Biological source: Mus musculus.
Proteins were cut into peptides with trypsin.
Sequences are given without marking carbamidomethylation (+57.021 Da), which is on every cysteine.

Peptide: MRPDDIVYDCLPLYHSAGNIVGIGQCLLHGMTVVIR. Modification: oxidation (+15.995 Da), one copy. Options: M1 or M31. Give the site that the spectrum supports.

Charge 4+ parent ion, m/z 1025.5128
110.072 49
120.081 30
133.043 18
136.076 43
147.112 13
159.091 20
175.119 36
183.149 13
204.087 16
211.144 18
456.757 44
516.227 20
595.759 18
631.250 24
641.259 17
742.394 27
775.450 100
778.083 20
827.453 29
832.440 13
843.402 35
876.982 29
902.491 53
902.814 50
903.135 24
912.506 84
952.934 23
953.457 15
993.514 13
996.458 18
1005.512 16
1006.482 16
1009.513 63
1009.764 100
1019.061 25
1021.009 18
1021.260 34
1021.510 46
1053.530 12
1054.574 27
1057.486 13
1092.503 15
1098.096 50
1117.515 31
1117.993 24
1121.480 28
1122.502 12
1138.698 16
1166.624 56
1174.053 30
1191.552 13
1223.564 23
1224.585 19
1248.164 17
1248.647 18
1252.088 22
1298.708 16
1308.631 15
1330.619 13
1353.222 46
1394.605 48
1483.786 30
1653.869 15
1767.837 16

Evidence: y7 at 775.450, y8 at 912.506 and y22^2 at 1166.624. Fits M1. Does not fit M31. So it is M1: M[Oxidation]RPDDIVYDCLPLYHSAGNIVGIGQCLLHGMTVVIR.

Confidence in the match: near certain
Interpreted peaks:
imm(H): 110.072
imm(C(cam)): 133.043
imm(Y): 136.076
y1: 175.119
int(LP-CO): 183.149
int(LP): 211.144
y8^2: 456.757
b4: 516.227
b5: 631.250
b10^2: 641.259
y13^2: 742.394
y7: 775.450
y22^3: 778.083
y15^2: 827.453
y23^3: 832.440
b7: 843.402
y16^2: 876.982
y25^3: 902.491
y8: 912.506
b15^2: 952.934
y27^3: 993.514
b16^2: 996.458
b8: 1006.482
precursor-CH4SO^4: 1009.513
precursor-CH4SO^4 iso1: 1009.764
y19^2: 1019.061
precursor-H2O^4: 1021.009
precursor-NH3^4: 1021.260
precursor-NH3^4 iso1: 1021.510
y20^2: 1054.574
y21^2: 1098.096
b19^2: 1117.515
b9: 1121.480
y22^2: 1166.624
b20^2: 1174.053
b21^2: 1223.564
y23^2: 1248.164
b22^2: 1252.088
y11: 1298.708
b23^2: 1308.631
y25^2: 1353.222
b11: 1394.605
y13: 1483.786
y15: 1653.869
b14: 1767.837